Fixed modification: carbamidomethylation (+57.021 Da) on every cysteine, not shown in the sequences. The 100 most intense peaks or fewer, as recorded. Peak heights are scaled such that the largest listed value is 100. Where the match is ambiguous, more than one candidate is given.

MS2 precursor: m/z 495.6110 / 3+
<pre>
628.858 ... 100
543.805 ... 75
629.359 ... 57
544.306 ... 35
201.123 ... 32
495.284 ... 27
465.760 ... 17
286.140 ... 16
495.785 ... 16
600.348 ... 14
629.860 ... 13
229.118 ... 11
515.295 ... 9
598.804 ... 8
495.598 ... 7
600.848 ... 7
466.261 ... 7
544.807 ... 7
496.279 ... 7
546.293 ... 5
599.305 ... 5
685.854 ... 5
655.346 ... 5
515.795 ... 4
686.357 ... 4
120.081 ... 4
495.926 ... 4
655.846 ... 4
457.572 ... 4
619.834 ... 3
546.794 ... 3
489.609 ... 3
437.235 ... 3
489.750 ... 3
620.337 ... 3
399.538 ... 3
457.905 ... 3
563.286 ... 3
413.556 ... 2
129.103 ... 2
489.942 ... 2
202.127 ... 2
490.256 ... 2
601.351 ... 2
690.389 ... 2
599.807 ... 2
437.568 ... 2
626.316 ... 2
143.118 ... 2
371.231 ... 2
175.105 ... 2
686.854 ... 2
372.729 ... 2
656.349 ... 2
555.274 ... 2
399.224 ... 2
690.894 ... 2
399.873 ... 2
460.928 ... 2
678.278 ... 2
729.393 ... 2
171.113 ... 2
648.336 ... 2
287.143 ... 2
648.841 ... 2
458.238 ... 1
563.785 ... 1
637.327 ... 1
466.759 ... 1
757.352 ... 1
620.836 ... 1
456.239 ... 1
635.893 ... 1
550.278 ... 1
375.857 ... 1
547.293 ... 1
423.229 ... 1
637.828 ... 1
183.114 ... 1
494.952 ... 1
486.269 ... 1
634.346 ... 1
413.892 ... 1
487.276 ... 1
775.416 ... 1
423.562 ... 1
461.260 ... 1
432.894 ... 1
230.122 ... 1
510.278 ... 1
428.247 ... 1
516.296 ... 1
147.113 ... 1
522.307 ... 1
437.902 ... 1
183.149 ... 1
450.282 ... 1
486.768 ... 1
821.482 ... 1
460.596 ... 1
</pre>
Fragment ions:
628.858 y13(2+)
543.805 y11(2+)
629.359 y13(2+) iso1
544.306 y11(2+) iso1
201.123 a2
465.760 y9(2+)
286.140 b3
600.348 y12(2+)
629.860 y13(2+) iso2
229.118 b2
515.295 y10(2+)
600.848 y12(2+) iso1
466.261 y9(2+) iso1
544.807 y11(2+) iso2
515.795 y10(2+) iso1
489.609 parent-18(3+)
489.942 parent-18(3+) iso1
202.127 a2 iso1
601.351 y12(2+) iso2
143.118 internal LG-28
371.231 a4
372.729 y7(2+)
399.224 b4
171.113 internal LG
287.143 b3 iso1
466.759 y9(2+) iso2
230.122 b2 iso1
428.247 y8-18(2+)
516.296 y10(2+) iso2
Shortlist:
1) DLGLGVGELATRGAR - 0.90
Formula: C62H109N21O21
Calculated mass: 1483.8107 Da
Precursor mass error: +0.3 ppm
Intensity explained: 68%
Cleavages seen: 6 of 14
Order taken from the database: D1-L2, G7-E8, L9-R15

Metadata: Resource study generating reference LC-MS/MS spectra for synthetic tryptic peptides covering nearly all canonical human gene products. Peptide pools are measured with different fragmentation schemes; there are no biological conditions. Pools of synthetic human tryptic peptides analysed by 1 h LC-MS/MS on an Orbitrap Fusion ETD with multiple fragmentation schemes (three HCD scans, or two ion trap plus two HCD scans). The sample: run type: standard. Acquired with HCD fragmentation. Origin: chemical peptide synthesis.